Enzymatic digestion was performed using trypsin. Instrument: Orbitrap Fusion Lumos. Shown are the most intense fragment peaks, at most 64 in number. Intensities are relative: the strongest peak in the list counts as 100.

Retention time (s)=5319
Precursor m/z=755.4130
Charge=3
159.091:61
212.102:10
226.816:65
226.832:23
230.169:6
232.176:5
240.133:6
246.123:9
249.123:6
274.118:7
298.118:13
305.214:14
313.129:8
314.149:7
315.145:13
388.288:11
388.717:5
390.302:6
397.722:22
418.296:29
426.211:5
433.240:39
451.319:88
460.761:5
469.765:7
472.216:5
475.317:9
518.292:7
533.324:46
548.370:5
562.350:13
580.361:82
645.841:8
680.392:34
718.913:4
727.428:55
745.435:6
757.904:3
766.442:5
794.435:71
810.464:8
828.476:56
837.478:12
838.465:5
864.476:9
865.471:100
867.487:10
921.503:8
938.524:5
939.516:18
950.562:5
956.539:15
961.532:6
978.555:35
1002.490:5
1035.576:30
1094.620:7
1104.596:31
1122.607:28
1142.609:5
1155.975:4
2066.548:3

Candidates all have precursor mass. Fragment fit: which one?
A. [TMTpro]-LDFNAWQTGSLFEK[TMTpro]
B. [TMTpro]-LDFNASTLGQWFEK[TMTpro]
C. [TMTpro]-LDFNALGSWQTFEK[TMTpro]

(C)

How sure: almost certain
Peak assignments:
* 159.091 = Imm-W
* 246.123 = int. SW-CO
* 249.123 = int. TF
* 274.118 = int. SW
* 305.214 = intact tag
* 315.145 = int. WQ
* 390.302 = a(1)
* 418.296 = b(1)
* 451.319 = y(1)
* 469.765 = y(5)-H2O++
* 533.324 = b(2)
* 562.350 = y(2)-H2O
* 580.361 = y(2)
* 680.392 = b(3)
* 727.428 = y(3)
* 766.442 = a(4)
* 794.435 = b(4)
* 810.464 = y(4)-H2O
* 828.476 = y(4)
* 837.478 = a(5)
* 865.471 = b(5)
* 938.524 = y(5)-H2O
* 939.516 = y(5)-NH3
* 950.562 = a(6)
* 956.539 = y(5)
* 961.532 = b(6)-NH3
* 978.555 = b(6)
* 1035.576 = b(7)
* 1094.620 = a(8)
* 1104.596 = b(8)-H2O
* 1122.607 = b(8)
* 1142.609 = y(6)